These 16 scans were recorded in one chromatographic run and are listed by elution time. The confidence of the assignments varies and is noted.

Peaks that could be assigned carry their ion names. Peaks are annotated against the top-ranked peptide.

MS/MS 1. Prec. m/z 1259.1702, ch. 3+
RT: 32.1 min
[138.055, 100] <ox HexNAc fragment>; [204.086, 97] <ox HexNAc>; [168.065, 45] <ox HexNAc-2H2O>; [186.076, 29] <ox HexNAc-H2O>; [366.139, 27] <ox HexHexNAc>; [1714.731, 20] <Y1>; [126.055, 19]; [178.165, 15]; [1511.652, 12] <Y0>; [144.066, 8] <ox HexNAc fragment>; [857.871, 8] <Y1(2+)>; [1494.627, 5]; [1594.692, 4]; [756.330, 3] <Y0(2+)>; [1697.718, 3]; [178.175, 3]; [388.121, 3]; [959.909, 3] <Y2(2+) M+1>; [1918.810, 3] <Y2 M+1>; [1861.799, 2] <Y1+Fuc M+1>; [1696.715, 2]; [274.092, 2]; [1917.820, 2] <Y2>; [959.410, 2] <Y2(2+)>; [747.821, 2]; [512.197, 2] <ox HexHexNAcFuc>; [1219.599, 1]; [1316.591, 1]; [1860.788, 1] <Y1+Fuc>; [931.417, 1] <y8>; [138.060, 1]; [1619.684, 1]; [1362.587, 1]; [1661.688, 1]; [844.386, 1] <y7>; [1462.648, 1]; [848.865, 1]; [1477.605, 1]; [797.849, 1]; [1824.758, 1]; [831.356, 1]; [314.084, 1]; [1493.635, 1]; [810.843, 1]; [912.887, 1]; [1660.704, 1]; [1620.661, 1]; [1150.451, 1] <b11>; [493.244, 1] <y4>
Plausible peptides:
  GGTHNNSSYTMNTK carrying about 2264 Da of N-glycan of unsettled composition, 0.90
Neutral mass: 3774.489 Da

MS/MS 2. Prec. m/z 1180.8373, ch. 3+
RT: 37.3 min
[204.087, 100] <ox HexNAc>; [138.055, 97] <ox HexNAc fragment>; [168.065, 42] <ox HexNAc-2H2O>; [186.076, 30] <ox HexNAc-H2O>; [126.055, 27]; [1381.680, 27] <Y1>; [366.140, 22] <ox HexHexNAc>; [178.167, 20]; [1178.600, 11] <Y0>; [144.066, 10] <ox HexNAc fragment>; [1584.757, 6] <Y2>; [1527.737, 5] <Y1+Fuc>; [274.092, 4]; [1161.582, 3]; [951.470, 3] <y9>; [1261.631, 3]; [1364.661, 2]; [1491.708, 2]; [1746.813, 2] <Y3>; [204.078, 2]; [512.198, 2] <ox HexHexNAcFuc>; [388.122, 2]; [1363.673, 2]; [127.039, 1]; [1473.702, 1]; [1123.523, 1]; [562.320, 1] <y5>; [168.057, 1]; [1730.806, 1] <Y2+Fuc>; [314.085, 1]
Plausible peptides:
  LNSSSQTNSLK, glycosylated (about 2362 Da of glycan, composition uncertain), 0.90
Neutral mass: 3539.490 Da

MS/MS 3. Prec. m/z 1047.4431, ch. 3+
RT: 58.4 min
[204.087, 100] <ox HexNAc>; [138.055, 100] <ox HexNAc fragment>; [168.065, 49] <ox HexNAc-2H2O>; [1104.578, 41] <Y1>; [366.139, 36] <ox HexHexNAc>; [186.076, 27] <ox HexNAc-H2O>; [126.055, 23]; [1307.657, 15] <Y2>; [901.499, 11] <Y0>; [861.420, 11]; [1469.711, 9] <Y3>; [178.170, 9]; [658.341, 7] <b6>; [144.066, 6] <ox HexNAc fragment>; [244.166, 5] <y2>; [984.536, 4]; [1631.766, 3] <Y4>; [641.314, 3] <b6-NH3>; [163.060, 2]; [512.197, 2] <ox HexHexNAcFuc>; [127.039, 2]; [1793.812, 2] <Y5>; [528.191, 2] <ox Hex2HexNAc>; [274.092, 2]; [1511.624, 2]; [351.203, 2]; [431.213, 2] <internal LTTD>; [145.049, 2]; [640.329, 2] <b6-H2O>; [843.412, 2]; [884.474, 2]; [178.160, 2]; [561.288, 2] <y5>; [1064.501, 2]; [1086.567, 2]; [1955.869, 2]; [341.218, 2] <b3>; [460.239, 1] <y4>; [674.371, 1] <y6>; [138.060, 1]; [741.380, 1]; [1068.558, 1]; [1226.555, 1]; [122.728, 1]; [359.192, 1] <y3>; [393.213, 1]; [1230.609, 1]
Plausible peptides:
  LNLTTDPK plus an N-glycan near 2239 Da; its composition is open, 0.90
Neutral mass: 3139.307 Da

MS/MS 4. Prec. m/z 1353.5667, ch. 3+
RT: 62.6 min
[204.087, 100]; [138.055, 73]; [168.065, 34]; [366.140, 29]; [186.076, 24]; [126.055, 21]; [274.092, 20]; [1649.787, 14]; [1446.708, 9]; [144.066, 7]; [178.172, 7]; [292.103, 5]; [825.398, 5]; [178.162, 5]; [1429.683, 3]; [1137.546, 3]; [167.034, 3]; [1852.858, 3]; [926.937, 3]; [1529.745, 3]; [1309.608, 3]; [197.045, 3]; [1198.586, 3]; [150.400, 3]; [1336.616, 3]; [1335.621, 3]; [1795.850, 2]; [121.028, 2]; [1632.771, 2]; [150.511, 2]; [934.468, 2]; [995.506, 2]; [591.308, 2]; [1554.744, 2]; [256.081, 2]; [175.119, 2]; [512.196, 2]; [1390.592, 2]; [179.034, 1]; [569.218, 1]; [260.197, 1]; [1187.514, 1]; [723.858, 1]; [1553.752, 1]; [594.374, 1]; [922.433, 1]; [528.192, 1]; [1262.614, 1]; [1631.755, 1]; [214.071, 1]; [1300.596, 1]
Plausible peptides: none found
Neutral mass: 4057.678 Da

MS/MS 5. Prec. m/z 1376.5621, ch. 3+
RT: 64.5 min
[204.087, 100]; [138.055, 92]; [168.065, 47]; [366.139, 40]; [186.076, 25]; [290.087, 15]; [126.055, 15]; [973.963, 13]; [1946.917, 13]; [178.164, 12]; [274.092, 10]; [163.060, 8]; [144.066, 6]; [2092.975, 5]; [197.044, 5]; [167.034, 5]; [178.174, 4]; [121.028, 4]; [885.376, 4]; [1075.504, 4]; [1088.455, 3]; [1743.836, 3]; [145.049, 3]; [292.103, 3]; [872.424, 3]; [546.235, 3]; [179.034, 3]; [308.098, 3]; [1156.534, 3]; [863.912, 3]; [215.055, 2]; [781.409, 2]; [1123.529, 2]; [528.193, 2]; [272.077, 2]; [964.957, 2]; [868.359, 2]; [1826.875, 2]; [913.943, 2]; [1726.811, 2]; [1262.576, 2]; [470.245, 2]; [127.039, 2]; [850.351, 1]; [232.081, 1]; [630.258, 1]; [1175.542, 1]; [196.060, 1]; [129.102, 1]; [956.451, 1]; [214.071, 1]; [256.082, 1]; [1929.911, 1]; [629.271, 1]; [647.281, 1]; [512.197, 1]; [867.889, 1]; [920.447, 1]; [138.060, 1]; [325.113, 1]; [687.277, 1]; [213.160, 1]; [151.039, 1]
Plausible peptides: not identified
Neutral mass: 4126.664 Da

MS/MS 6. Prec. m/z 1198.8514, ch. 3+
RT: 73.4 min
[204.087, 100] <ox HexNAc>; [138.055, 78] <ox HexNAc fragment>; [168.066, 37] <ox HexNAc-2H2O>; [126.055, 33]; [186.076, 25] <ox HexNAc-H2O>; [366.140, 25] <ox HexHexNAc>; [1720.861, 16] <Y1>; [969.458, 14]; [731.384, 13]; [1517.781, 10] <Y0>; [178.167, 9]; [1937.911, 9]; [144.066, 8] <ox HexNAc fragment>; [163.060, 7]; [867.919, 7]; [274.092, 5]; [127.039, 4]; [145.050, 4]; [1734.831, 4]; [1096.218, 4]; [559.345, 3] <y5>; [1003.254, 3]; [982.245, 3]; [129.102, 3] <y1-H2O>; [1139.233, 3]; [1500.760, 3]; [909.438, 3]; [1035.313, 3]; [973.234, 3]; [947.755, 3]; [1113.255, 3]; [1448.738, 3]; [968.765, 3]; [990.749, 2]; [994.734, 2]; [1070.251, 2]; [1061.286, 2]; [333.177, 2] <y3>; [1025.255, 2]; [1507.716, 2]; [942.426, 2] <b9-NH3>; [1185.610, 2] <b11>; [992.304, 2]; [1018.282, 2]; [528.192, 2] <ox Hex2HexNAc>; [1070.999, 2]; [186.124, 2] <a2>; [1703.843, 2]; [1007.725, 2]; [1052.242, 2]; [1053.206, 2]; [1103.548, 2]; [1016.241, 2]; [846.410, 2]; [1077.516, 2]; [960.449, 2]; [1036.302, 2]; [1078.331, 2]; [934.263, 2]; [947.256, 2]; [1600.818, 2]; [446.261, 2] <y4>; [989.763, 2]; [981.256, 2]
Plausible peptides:
  NVETNNSTVLIEGK plus an N-glycan near 2077 Da; its composition is open, 0.90
Neutral mass: 3593.532 Da

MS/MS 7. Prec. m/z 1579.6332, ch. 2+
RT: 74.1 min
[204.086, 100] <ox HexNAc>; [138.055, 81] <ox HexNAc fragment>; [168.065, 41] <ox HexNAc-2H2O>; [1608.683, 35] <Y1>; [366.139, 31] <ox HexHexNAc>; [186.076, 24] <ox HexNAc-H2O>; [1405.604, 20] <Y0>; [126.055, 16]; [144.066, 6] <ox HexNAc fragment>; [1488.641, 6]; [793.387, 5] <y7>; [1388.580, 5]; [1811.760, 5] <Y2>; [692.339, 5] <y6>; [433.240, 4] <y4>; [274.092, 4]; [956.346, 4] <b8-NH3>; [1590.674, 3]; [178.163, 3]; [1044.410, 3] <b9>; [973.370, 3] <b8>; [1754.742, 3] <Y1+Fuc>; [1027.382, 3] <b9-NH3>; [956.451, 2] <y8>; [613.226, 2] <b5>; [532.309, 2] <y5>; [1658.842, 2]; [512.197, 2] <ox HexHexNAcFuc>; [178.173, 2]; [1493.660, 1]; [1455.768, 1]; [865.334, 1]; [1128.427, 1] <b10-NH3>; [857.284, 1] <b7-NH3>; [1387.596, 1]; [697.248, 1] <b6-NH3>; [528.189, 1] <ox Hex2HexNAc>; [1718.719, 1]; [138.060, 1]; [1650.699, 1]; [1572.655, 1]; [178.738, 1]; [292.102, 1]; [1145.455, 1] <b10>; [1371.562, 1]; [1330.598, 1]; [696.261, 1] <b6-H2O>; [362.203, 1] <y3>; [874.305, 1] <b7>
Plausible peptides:
  DYGNYTC[Carbamidomethyl]VATNK with an N-glycan of about 1753 Da, composition not settled, 0.90
Neutral mass: 3157.252 Da

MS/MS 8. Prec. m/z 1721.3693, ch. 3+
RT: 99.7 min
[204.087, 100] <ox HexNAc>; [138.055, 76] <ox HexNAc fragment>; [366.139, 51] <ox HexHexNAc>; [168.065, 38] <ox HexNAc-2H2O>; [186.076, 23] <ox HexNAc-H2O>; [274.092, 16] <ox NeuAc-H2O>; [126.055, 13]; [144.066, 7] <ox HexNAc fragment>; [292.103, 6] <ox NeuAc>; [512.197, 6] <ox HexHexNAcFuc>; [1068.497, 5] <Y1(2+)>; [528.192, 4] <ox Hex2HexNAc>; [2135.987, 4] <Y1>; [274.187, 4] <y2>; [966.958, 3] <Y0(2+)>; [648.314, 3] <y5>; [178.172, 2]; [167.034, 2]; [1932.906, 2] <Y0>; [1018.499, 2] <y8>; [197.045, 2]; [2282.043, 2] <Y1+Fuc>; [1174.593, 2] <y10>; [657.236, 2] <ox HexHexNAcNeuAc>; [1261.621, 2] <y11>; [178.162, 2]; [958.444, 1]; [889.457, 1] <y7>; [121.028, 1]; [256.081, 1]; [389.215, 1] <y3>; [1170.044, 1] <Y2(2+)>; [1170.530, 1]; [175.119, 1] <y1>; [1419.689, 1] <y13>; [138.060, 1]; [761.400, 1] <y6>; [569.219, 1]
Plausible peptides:
  SPQSNGTSGVEQIC[Carbamidomethyl]VDVR carrying about 3227 Da of N-glycan of unsettled composition, taking the precursor as the M+2 isotope peak, 0.90
Neutral mass: 5161.086 Da

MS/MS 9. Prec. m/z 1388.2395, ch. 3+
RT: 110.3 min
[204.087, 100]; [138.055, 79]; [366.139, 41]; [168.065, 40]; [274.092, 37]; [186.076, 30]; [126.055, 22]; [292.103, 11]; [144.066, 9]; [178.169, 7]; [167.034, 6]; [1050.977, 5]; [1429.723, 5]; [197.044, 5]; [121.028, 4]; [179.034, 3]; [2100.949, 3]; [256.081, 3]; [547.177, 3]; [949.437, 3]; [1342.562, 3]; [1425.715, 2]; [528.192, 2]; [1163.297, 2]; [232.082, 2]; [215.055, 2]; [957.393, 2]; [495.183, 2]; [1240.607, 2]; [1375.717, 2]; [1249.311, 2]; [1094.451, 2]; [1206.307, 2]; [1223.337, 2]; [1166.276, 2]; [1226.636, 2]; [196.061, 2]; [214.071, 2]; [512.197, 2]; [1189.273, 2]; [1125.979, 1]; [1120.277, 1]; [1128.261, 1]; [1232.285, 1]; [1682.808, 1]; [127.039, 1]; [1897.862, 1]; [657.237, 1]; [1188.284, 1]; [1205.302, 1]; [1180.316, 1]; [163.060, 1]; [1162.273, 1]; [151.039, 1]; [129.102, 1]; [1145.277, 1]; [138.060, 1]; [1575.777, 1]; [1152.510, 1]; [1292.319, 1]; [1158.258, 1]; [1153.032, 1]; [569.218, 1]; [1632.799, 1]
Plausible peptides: not identified
Neutral mass: 4161.697 Da

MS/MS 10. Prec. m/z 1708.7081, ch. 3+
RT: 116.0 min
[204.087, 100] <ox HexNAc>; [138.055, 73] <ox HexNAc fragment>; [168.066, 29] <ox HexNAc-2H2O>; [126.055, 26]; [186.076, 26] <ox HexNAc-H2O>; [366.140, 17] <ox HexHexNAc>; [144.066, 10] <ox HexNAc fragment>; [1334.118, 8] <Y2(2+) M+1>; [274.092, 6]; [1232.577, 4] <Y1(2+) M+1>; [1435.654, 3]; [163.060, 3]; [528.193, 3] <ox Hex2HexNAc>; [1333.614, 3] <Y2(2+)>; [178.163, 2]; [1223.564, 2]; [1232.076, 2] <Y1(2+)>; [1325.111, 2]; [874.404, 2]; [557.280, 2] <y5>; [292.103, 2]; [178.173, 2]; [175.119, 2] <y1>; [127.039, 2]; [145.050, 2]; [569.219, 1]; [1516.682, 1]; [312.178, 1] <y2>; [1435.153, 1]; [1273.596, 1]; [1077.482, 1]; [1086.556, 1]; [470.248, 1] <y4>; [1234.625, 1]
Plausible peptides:
  NTDGTYNYTSLFLVNSSAHR plus an N-glycan near 2864 Da; its composition is open, 0.90
Neutral mass: 5123.102 Da

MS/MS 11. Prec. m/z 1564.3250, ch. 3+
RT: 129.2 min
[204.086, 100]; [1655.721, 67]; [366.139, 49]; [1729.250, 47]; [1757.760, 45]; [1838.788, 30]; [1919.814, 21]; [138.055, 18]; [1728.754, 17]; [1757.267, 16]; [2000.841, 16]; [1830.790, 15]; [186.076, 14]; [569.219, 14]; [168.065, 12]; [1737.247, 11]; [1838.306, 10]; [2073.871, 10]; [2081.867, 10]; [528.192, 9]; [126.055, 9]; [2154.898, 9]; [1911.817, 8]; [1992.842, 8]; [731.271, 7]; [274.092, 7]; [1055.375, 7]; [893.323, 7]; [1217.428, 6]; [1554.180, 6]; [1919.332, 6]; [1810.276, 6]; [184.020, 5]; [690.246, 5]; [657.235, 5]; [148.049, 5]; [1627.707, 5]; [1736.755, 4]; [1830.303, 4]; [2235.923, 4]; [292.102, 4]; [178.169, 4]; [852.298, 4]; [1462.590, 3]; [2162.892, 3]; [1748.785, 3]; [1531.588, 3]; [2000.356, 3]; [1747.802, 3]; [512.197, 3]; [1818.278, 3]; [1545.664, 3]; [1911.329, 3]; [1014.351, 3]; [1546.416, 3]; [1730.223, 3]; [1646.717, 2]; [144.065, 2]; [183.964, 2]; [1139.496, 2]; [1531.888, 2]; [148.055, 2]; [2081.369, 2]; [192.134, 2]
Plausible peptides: not identified
Neutral mass: 4689.953 Da

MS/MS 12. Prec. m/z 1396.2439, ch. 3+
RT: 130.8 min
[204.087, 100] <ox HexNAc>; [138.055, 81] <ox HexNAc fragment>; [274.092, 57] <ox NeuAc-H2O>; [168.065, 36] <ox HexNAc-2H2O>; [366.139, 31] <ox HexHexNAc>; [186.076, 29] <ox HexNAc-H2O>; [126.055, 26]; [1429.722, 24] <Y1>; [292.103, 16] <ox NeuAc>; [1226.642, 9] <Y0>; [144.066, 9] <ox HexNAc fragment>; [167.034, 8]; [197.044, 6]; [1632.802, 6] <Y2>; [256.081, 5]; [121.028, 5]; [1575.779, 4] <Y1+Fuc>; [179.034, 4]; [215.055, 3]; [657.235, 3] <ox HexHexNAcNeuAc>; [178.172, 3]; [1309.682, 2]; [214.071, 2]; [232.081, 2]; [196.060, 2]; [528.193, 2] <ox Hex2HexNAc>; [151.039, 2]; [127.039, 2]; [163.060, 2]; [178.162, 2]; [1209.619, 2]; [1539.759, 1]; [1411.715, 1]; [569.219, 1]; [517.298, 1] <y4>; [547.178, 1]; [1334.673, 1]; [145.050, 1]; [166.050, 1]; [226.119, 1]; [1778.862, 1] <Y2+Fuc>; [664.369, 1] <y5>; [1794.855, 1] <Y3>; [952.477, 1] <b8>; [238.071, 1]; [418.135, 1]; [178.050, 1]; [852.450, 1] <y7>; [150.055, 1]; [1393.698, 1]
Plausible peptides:
  FIN[Glycan:HexNAc7Hex5Fuc1NeuAc2]STFLEQK, 0.90
PTMs: an N-glycan of composition HexNAc7Hex5Fuc1NeuAc2 on N3; Bond coverage: 4 of 9; Neutral mass: 4185.710 Da

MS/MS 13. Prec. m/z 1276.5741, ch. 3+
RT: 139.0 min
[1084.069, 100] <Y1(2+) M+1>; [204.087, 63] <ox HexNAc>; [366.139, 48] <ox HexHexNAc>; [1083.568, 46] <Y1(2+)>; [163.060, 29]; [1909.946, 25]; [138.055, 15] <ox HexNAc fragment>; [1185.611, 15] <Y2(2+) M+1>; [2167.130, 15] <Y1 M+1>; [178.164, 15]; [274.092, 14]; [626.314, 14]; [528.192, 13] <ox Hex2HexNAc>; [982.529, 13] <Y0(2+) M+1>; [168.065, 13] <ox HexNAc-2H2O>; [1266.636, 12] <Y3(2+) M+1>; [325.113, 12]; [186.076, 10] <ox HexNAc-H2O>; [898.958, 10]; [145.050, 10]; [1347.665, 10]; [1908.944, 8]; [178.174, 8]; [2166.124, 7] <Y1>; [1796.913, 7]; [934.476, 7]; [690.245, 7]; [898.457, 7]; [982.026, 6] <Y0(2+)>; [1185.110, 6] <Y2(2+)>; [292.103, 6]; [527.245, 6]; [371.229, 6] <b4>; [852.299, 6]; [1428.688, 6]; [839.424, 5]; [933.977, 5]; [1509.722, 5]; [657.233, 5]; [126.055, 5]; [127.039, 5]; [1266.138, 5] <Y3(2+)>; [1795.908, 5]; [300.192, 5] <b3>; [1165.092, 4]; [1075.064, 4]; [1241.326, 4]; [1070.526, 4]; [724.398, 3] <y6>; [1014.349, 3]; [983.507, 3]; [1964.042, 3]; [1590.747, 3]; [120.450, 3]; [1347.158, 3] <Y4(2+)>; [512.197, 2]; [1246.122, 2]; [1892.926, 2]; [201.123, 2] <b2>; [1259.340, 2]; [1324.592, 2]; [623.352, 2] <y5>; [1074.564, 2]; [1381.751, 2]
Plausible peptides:
  TVVAPSTEGGLNLTSTFLR with an N-glycan of about 1865 Da, composition not settled, 0.90
Neutral mass: 3826.700 Da

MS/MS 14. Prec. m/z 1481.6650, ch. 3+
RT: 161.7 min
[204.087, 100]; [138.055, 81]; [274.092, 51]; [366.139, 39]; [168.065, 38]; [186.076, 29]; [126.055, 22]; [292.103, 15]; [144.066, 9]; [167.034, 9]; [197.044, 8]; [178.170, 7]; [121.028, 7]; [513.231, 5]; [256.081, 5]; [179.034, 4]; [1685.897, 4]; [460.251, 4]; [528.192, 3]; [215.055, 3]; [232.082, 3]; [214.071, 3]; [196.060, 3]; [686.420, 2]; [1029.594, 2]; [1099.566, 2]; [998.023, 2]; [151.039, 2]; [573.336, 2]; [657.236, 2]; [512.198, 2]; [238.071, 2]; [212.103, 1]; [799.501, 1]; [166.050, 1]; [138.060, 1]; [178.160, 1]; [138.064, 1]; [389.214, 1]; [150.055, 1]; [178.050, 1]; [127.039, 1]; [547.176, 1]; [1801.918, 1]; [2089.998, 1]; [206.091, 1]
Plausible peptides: none found
Neutral mass: 4441.973 Da

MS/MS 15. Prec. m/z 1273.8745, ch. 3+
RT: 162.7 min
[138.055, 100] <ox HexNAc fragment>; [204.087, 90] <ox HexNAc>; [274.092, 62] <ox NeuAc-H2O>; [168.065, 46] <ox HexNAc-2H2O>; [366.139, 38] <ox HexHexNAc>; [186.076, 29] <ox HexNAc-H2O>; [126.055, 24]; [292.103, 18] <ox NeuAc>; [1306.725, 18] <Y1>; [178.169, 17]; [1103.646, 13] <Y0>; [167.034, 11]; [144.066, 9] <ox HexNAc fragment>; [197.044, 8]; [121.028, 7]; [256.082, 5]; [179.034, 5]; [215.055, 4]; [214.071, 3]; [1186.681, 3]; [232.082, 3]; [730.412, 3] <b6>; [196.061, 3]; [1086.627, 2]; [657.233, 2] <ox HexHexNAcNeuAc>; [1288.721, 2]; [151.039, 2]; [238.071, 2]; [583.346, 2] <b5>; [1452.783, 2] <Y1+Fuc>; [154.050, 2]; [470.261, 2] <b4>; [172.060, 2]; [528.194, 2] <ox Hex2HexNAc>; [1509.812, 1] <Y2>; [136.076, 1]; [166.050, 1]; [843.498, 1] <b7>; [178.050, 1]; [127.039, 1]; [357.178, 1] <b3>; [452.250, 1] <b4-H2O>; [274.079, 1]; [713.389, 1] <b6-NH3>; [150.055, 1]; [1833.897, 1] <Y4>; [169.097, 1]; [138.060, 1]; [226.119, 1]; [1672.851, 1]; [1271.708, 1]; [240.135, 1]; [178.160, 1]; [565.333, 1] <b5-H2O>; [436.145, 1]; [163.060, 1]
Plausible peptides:
  ELNILFLN[Glycan:HexNAc5Hex6Fuc1NeuAc2]K, 0.90
PTMs: an N-glycan of composition HexNAc5Hex6Fuc1NeuAc2 on N8; Bond coverage: 5 of 8; Neutral mass: 3818.602 Da

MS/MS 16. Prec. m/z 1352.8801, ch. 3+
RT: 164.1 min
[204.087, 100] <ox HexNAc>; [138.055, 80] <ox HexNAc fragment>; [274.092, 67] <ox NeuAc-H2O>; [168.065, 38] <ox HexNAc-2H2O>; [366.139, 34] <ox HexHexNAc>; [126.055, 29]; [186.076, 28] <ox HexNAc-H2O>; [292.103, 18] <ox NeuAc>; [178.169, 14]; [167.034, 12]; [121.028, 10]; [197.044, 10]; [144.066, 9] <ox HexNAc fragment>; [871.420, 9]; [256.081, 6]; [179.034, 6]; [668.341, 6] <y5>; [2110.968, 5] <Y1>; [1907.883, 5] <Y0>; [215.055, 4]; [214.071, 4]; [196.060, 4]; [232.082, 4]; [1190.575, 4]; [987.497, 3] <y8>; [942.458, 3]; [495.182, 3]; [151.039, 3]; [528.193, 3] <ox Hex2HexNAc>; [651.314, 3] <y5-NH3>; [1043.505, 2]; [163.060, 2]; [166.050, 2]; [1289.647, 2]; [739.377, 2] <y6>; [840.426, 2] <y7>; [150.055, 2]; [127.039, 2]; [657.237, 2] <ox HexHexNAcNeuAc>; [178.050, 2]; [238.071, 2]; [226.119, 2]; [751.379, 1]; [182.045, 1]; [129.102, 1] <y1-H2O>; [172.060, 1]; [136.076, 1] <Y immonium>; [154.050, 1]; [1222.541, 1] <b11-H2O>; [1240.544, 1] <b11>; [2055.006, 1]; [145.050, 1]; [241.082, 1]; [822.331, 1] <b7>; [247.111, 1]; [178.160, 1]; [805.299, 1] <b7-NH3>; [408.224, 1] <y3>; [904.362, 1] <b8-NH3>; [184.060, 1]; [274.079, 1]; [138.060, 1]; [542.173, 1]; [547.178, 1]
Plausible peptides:
  SLDNDNYVFTAPYFNK plus an N-glycan near 2148 Da; its composition is open, taking the precursor as the M+1 isotope peak, 0.90
Neutral mass: 4055.618 Da

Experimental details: The sample: organism: Mus musculus; material: brain; treatment: untreated; extract: C18 desalting, MAX then HILIC glycopeptide enrichment. Cleaved with trypsin. Data were collected with HCD fragmentation on Orbitrap Fusion Lumos.